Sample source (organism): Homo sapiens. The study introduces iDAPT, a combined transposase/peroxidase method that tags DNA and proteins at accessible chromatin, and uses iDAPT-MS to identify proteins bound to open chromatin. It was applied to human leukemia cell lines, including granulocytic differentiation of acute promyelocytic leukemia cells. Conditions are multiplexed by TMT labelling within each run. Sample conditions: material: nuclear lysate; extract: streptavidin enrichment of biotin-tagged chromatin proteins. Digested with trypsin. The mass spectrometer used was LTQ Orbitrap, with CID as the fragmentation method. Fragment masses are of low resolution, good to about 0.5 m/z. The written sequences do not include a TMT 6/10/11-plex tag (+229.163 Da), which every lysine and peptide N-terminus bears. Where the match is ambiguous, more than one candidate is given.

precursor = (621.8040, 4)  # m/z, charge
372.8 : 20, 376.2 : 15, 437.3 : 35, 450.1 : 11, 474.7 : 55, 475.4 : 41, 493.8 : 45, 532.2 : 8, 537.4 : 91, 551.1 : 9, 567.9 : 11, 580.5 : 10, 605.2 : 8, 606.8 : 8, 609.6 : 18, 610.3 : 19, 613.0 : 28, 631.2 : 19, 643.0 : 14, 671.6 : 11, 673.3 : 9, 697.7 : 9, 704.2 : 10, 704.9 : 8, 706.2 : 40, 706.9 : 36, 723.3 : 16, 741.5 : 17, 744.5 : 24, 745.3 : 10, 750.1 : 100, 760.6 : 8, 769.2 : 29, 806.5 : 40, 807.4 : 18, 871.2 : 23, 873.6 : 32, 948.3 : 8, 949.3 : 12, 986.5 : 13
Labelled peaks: [(450.1, "y3"), (474.7, "y7^2"), (532.2, "a4"), (537.4, "b9^2"), (567.9, "y9^2"), (631.2, "b5"), (704.2, "b12^2"), (706.2, "y11^2"), (723.3, "y5"), (744.5, "b6"), (745.3, "b6 M+1"), (750.1, "y12^2"), (769.2, "b13^2"), (806.5, "y13^2"), (871.2, "y14^2"), (873.6, "b7"), (948.3, "y7"), (986.5, "b8")]
Likeliest peptide: N(deam)GASALEISYNGEPQSWFQR
How sure: fair
Precursor neutral mass: 2483.187 Da